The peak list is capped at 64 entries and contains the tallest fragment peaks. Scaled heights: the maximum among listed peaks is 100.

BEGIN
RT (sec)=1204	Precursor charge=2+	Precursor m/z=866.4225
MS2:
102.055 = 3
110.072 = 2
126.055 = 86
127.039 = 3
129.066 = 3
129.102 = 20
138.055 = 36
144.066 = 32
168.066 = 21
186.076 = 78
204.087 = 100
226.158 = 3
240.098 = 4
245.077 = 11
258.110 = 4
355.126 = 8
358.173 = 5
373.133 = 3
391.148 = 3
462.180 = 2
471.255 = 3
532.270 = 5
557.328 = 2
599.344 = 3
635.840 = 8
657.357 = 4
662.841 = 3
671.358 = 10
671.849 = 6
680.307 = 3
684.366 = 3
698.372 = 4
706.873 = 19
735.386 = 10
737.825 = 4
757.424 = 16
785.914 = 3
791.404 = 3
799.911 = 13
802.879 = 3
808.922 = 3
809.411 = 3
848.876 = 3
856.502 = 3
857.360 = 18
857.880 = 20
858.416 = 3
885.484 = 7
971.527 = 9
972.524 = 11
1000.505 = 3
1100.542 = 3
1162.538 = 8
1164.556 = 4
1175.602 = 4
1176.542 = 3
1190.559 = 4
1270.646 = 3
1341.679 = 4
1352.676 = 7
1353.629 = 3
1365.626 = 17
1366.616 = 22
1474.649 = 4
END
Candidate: KNDIKKEDGLEAAGED
Reliability: 99%
Alternative assignments: none in contention
Molecular formula: C71H118N20O30
Calculated mass: 1730.8323 Da
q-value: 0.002
Protein match: Nucleolin-like (LOC108252678, A0A3Q0J2D4)
Protein positions: 197-212
Observed mass: 1730.830 Da
Residues the ladder does not order: K1-D3, K6-E7, G9-E11
Peak identities:
102.06  immonium E
245.08  y2-18
358.17  b3
373.13  y4-18
391.15  y4
462.18  y5
471.26  b4
599.34  b5
635.84  b11^2+
662.84  b12-17^2+
671.36  b12^2+
698.37  b13-17^2+
706.87  b13^2+
735.39  b14^2+
791.40  b15-17^2+
799.91  b15^2+
856.50  b7
971.53  b8
1270.65  b11
1341.68  b12

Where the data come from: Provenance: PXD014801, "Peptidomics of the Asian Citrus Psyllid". Species of origin: Diaphorina citri. The study develops methods to extract endogenous peptides from the Asian citrus psyllid, the insect vector of the bacteria causing Huanglongbing, and describes its native peptidome with a focus on candidate neuropeptides. Phenol, chloroform/methanol and TCA/acetone extraction methods were compared. A protease was not used on the sample before the peptides were measured. Instrument = Orbitrap Fusion Lumos.